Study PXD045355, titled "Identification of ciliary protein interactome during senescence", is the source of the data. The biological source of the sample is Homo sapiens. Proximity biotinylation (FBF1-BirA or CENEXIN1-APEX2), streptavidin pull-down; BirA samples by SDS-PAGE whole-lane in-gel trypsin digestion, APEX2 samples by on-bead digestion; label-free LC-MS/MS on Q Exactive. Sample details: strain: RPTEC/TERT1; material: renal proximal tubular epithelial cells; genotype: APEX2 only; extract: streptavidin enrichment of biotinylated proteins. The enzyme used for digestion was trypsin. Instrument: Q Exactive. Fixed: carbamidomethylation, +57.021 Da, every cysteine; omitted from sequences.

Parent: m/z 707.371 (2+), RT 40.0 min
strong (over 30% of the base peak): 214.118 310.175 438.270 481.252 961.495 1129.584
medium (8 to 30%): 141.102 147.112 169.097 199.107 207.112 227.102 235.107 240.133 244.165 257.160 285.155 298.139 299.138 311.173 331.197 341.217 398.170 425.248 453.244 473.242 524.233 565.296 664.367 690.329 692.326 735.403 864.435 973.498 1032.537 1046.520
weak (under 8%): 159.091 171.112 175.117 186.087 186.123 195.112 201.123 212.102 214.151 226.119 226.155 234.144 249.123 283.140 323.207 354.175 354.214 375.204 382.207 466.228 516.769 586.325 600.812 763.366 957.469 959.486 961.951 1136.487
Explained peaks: 147.112 y1, 244.165 y2, 341.217 y3, 438.270 y4, 664.367 y6, 735.403 y7, 961.495 y9, 481.252 y9 2+, 1032.537 y10, 516.769 y10 2+, 1129.584 y11, 565.296 y11 2+, 600.812 y12 2+, 214.118 b3, 285.155 b4, 382.207 b5, 453.244 b6, 226.155 y2-H2O, 323.207 y3-H2O, 186.123 a3, 257.160 a4, 354.214 a5, 425.248 a6, 141.102 internal AP-CO, 169.097 internal AP, 171.112 internal VA, 195.112 internal PP, 199.107 internal PE-CO, 227.102 internal PE, 240.133 internal APA, 298.139 internal APE, 466.228 internal PAPEA, 524.233 internal PEAPE
Putative peptide: GGVAPAPEAPEPPPK
P(correct): 0.99
Elemental formula: C64H100N16O20 | Theoretical neutral mass: 1412.7300 Da | Matched intensity: 74% | Bonds covered: 10 of 14 | From protein: Disks large-associated protein 4 (DLGAP4, Q9Y2H0) | Location: 624-638 | Observed mass: 1412.727 Da | Order not fixed by the main ion series: G1-V3, P7-E8, P10-E11